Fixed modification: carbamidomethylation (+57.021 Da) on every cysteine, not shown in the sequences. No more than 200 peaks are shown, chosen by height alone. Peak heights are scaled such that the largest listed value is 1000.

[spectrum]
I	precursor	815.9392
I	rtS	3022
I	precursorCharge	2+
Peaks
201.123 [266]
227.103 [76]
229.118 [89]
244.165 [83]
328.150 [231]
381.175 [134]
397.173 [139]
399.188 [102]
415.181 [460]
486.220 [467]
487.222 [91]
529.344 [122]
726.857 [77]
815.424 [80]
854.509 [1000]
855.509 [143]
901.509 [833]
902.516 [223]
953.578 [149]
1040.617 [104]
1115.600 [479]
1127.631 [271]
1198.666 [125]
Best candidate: [Acetyl]-TTTSASSVPLDVAALR, probable
Monoisotopic mass: 1629.8574 Da | Mass error: +4.0 ppm | Intensity explained: 63% | Cleavages seen: 6 of 15 | Source protein: Cysteine desulfurase (RAM_14395, A0A9R0NVE9) | Residues: 2-17
Peak annotations:
ion	m/z
internal-LD-CO	201.123
b2-H2O	227.103
internal-LD	229.118
b3-H2O	328.150
b4-H2O	415.181
b5-H2O	486.220
b5-H2O M+1	487.222
y5	529.344
y8	854.509
y8 M+1	855.509
y9	953.578
y10	1040.617
y11	1127.631
y12	1198.666

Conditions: The sample under study is from Amycolatopsis mediterranei S699. Recorded for this sample: material: cells. The digest was prepared with trypsin. Note that the instrument was Q Exactive.